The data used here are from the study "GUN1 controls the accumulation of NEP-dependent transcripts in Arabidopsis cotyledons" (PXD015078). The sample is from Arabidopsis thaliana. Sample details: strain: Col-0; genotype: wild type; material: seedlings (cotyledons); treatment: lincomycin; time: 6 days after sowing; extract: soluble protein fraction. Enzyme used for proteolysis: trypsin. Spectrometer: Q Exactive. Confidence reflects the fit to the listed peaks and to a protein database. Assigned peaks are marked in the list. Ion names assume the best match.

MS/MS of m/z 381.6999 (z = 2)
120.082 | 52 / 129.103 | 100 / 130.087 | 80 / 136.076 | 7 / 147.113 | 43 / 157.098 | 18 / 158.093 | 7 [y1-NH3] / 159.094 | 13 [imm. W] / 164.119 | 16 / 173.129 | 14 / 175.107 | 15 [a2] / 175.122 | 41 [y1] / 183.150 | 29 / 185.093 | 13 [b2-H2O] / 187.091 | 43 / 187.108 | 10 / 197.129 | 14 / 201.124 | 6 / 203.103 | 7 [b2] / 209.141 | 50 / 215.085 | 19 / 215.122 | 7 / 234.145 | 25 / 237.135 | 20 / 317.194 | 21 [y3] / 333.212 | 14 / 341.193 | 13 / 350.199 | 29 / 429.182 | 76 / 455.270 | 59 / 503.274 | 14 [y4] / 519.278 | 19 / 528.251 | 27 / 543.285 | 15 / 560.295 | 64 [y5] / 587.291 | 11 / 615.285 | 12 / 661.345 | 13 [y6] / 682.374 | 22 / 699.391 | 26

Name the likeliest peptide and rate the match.
TTGWAAR
How sure: 99%

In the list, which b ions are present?
b2.

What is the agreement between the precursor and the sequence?
The error is +4.2 ppm relative to the theoretical m/z of 381.6983.

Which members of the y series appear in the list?
y1, y3, y4, y5 and y6.

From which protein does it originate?
Cinnamyl alcohol dehydrogenase 5 (CAD5, O49482), residues 10 to 16.